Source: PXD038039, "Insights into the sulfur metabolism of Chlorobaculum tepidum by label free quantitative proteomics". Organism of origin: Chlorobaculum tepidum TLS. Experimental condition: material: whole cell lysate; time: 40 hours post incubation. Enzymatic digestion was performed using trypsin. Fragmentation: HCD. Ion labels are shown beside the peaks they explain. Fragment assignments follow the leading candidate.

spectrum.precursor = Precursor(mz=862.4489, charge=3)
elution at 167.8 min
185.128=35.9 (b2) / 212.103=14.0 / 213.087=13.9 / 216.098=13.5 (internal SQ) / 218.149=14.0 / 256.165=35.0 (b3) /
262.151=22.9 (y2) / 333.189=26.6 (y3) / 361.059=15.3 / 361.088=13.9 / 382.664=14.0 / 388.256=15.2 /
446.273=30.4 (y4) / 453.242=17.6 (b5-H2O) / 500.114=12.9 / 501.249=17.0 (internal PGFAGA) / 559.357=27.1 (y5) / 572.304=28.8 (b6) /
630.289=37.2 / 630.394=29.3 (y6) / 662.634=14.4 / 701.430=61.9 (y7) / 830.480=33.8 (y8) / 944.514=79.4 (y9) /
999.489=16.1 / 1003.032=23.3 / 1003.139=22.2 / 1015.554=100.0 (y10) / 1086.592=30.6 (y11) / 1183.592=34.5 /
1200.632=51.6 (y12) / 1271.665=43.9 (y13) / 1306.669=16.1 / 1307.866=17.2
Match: ALASQTPGFAGAEIANAANEAALLASR
Reliability: confident
Modifications: none; Chemical formula: C111H181N33O38; Calculated monoisotopic mass: 2584.3245 Da; Precursor error: +0.1 ppm; Explained intensity: 70%; Backbone bonds with an ion: 15 of 26; Neutral mass: 2584.325 Da